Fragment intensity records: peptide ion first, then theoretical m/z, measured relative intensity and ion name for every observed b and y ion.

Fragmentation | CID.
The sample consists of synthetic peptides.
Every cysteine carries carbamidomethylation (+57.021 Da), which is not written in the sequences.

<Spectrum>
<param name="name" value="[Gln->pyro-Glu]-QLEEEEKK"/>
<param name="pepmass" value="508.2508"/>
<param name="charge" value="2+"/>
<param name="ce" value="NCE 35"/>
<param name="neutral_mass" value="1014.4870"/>
<MZ>147.1128 225.1234 275.2078 331.6714 354.1660 396.1927 404.2504 435.1980 452.7347 483.2086 533.2930 612.2512 662.3356 741.2938 791.3781 869.3887</MZ>
<rel_int>9 35 100 8 48 21 47 3 6 39 71 32 92 14 18 2</rel_int>
<annotation>"y1" "b2" "y2" "y5(2+)" "b3" "y6(2+)" "y3" "b7(2+)" "y7(2+)" "b4" "y4" "b5" "y5" "b6" "y6" "b7"</annotation>
</Spectrum>

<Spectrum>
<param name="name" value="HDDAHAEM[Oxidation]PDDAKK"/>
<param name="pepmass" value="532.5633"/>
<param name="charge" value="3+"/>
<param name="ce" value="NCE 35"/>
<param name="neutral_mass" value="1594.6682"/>
<MZ>184.5637 231.1396 253.0931 275.2078 288.6117 324.1302 346.2449 368.1201 388.6516 410.6971 439.1572 461.2718 462.1693 475.2184 510.7370 568.2091 576.2161 579.2664 614.7850 625.7226 647.2532 661.2411 672.2985 673.3515 725.2886 729.8119 776.2958 820.3869 923.3312 949.4295 1020.3840 1250.4379 1321.4750</MZ>
<rel_int>2 3 21 7 19 13 43 43 45 17 12 23 100 2 85 21 30 3 20 90 9 21 14 77 44 44 7 21 14 6 3 2 5</rel_int>
<annotation>"b3(2+)" "y4(2+)" "b2" "y2" "b5(2+)" "b6(2+)" "y3" "b3" "b7(2+)" "y7(2+)" "b4" "y4" "b8(2+)" "y8(2+)" "y9(2+)" "b10(2+)" "b5" "y10(2+)" "y11(2+)" "b11(2+)" "b6" "b12(2+)" "y12(2+)" "y6" "b13(2+)" "y13(2+)" "b7" "y7" "b8" "y8" "b9" "b11" "b12"</annotation>
</Spectrum>

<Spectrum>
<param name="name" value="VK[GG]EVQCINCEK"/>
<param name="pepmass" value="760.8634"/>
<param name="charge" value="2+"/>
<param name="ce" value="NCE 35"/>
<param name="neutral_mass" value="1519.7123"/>
<MZ>276.1554 342.2136 436.1860 471.2562 525.7390 550.2290 570.3246 663.3130 687.8107 698.3832 711.3292 823.3437 858.4138 951.4023 971.4979 1050.4707 1085.5408 1179.5133 1245.5714 1374.6140</MZ>
<rel_int>2 17 15 35 1 50 24 17 2 23 38 49 7 50 35 57 9 100 5 7</rel_int>
<annotation>"y2" "b2" "y3" "b3" "y8(2+)" "y4" "b4" "y5" "b10(2+)" "b5" "y10(2+)" "y6" "b6" "y7" "b7" "y8" "b8" "y9" "b9" "b10"</annotation>
</Spectrum>

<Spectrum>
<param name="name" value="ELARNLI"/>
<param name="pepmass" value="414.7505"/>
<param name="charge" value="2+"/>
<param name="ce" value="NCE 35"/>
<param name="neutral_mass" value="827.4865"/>
<MZ>132.1019 243.1339 245.1860 292.6612 314.1711 349.2032 350.2292 359.2289 470.2722 515.3300 584.3151 586.3671 697.3992 699.4512</MZ>
<rel_int>97 15 72 8 3 100 21 31 3 15 13 33 77 3</rel_int>
<annotation>"y1" "b2" "y2" "b5(2+)" "b3" "b6(2+)" "y6(2+)" "y3" "b4" "y4" "b5" "y5" "b6" "y6"</annotation>
</Spectrum>

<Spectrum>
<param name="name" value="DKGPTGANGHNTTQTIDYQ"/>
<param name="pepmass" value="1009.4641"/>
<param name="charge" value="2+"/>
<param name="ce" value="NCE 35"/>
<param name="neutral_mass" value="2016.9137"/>
<MZ>425.1667 499.2511 556.2725 610.7808 626.2892 627.3097 639.2985 690.3185 731.8315 741.3526 767.3570 797.3844 798.3741 810.8661 854.8979 859.3925 868.4047 887.9032 935.4330 936.4296 951.9507 969.4524 1049.4760 1083.4952 1150.5236 1220.5542 1251.5713 1277.5757 1379.6299 1391.6187 1462.6558 1480.6775 1519.6771 1593.7616 1708.7886 1774.7991</MZ>
<rel_int>1 2 2 2 1 5 3 5 10 12 3 43 6 2 100 2 3 7 23 62 32 9 8 2 8 3 9 8 18 6 3 5 2 5 1 2</rel_int>
<annotation>"y3" "b5" "b6" "y10(2+)" "b13(2+)" "b7" "y5" "b14(2+)" "y13(2+)" "b8" "y6" "b16(2+)" "b9" "y15(2+)" "b17(2+)" "y16(2+)" "y7" "y17(2+)" "b10" "b18(2+)" "y18(2+)" "y8" "b11" "y9" "b12" "y10" "b13" "y11" "b14" "y12" "y13" "b15" "y14" "b16" "b17" "y17"</annotation>
</Spectrum>

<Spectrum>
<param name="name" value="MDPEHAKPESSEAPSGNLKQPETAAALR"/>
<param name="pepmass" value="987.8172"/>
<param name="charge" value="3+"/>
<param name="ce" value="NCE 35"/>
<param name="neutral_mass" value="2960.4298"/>
<MZ>602.3621 681.2661 776.9257 809.3610 812.4443 828.4574 876.9656 906.4138 939.4203 956.5160 963.9976 1067.4971 1077.0453 1084.6110 1141.0928 1176.6113 1197.6949 1245.1407 1338.5631 1409.6002 1552.8442</MZ>
<rel_int>1 4 5 3 6 13 1 100 4 7 1 3 24 4 7 4 1 1 2 2 1</rel_int>
<annotation>"y6" "b6" "y15(2+)" "b7" "y16(2+)" "y8" "y17(2+)" "b8" "b18(2+)" "y9" "y19(2+)" "b20(2+)" "y21(2+)" "y10" "y22(2+)" "y23(2+)" "y11" "y24(2+)" "b12" "b13" "y15"</annotation>
</Spectrum>

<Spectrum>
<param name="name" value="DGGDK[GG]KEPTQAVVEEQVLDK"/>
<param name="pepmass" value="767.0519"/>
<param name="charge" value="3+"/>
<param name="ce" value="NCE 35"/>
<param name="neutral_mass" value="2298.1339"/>
<MZ>230.0771 262.1397 345.1041 358.1721 375.2238 471.2198 474.2922 480.2558 521.7437 529.7900 565.3086 585.7729 587.2420 602.3508 621.2914 629.3379 670.8257 679.8618 715.3369 720.3599 731.3934 784.8812 792.9094 844.3795 849.4025 856.9569 860.4360 913.4318 941.4323 959.5044 962.9660 978.0258 1019.5080 1035.5393 1042.4800 1058.5729 1077.0215 1129.6100 1170.5386 1241.5757 1257.6685 1340.6440</MZ>
<rel_int>1 8 6 1 8 3 8 3 4 3 1 21 8 9 42 3 100 2 6 53 23 8 2 14 7 7 54 8 4 97 10 9 49 2 6 34 16 21 2 3 4 2</rel_int>
<annotation>"b3" "y2" "b4" "b6(2+)" "y3" "b8(2+)" "y4" "y8(2+)" "b9(2+)" "y9(2+)" "y10(2+)" "b10(2+)" "b5" "y5" "b11(2+)" "y11(2+)" "b12(2+)" "y12(2+)" "b6" "b13(2+)" "y6" "b14(2+)" "y14(2+)" "b7" "b15(2+)" "y15(2+)" "y7" "b16(2+)" "b8" "y8" "b17(2+)" "y16(2+)" "b18(2+)" "y17(2+)" "b9" "y9" "b19(2+)" "y10" "b10" "b11" "y11" "b12"</annotation>
</Spectrum>

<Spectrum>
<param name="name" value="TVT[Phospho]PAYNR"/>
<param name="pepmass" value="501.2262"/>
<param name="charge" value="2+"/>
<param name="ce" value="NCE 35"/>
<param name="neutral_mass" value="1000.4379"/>
<MZ>175.1190 201.1234 289.1619 382.1374 401.1682 450.7024 452.2252 479.1902 523.2623 620.3151 801.3291</MZ>
<rel_int>2 9 2 15 3 2 100 4 2 26 17</rel_int>
<annotation>"y1" "b2" "y2" "b3" "y6(2+)" "y7(2+)" "y3" "b4" "y4" "y5" "y6"</annotation>
</Spectrum>

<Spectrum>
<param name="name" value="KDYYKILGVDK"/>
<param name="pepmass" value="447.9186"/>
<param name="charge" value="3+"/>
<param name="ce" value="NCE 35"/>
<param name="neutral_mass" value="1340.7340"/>
<MZ>147.1128 244.1292 262.1397 266.1605 285.6316 322.7025 349.6790 361.2082 386.7500 406.2211 407.1925 418.2296 462.7631 468.2816 491.2738 531.3137 540.8080 549.8134 570.2559 598.3215 607.3268 644.3978 698.3508 772.4927 811.4349</MZ>
<rel_int>9 9 11 9 3 23 6 9 14 31 11 89 14 11 11 100 11 34 37 83 97 31 34 3 6</rel_int>
<annotation>"y1" "b2" "y2" "y5(2+)" "b4(2+)" "y6(2+)" "b5(2+)" "y3" "y7(2+)" "b6(2+)" "b3" "y4" "b7(2+)" "y8(2+)" "b8(2+)" "y5" "b9(2+)" "y9(2+)" "b4" "b10(2+)" "y10(2+)" "y6" "b5" "y7" "b6"</annotation>
</Spectrum>

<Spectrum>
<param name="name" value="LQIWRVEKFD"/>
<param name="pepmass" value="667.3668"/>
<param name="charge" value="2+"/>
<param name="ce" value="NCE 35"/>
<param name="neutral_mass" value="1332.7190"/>
<MZ>242.1499 281.1132 355.2340 409.2082 490.2534 527.3138 538.2507 541.3133 546.7955 600.8480 610.8248 637.3192 697.4144 793.4203 796.4828 925.5254 979.4996 1053.6204 1092.5836</MZ>
<rel_int>13 7 4 8 1 8 3 3 14 100 13 7 6 8 8 31 20 22 25</rel_int>
<annotation>"b2" "y2" "b3" "y3" "y7(2+)" "b8(2+)" "y4" "b4" "y8(2+)" "b9(2+)" "y9(2+)" "y5" "b5" "y6" "b6" "b7" "y7" "b8" "y8"</annotation>
</Spectrum>